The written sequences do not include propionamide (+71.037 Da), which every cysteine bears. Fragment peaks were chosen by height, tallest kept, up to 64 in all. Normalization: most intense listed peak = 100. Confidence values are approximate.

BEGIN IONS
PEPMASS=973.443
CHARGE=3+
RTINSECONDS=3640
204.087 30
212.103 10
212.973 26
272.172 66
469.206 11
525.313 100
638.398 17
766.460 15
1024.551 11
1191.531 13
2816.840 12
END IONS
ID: EAGTQPSCPEETETFESEEQLPGVPR (tentative)
Peak identities:
mz,ion
525.31,y5
272.17,y2
638.40,y6
766.46,y7
469.21,b5-H2O
1024.55,y9

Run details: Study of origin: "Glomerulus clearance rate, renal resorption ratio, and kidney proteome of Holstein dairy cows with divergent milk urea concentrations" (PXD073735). In terms of species, the sample is from Bos taurus. The sample: strain: German Holstein; material: kidney cortex and medulla; medium: total mixed ration, 15% crude protein. The digesting enzyme was trypsin. The instrument used was Q Exactive HF.